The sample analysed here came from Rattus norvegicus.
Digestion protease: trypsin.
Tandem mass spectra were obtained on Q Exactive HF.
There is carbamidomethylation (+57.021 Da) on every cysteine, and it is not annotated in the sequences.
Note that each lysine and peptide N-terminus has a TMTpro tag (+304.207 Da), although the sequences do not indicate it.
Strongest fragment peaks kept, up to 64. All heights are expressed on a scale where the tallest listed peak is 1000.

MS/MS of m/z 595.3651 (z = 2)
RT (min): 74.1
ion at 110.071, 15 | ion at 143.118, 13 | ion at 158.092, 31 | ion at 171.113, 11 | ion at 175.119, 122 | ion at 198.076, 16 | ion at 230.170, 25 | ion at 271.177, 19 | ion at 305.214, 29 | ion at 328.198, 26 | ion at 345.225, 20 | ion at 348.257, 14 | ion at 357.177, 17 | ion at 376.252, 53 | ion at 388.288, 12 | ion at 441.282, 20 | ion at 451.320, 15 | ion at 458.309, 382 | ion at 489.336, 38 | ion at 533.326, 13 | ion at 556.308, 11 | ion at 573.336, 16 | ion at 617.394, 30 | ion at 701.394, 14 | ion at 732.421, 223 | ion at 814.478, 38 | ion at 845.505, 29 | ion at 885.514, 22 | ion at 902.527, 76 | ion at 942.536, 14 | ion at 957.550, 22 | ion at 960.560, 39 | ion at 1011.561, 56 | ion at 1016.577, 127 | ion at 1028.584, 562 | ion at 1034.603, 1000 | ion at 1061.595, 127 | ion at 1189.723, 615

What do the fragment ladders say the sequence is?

Precursor m/z 595.3651, charge 2+, neutral mass 1188.716 Da.

The y ions, taken from the C-terminus, build up from water plus a proton (19.018):
y1 175.119: +156.101 = R
y3 345.225: +170.106 = a gap (could be A + V, or G + L/I, in either order)
y4 458.309: +113.084 = L/I
y5 573.336: +115.027 = D
y6 701.394: +128.058 = Q
y7 814.478: +113.084 = L/I
Going from the last y ion to the whole peptide (MH+): 375.24 = A with the terminal +304.21

The b series is read from the N-terminus and starts from a proton (1.007):
b1 376.252: +375.245 = A with the terminal +304.21
b2 489.336: +113.084 = L/I
b3 617.394: +128.058 = Q
b4 732.421: +115.027 = D
b5 845.505: +113.084 = L/I
b6 902.527: +57.022 = G
Step from the last b ion to MH+ less water: 269.19 = a gap (could be L/I + R, in either order)

Between the cleavages of b 902.527 and y 175.119, by the precursor mass: 113.08 = L/I

Sequence matched: ALQDLGLR (theoretical mass 1188.715 Da). Note that the steps do not separate L from I.

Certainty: very strong
Explained peaks:
ion	m/z
y1	175.119
y3	345.225
y4	458.309
y5	573.336
y6	701.394
y7	814.478
b1	376.252
b2	489.336
b3	617.394
b4	732.421
b5	845.505
b6	902.527
y1-NH3	158.092
y2-NH3	271.177
y3-NH3	328.198
y4-NH3	441.282
y5-NH3	556.308
a1	348.257
precursor	1189.723
int LQD	357.177
whole tag	305.214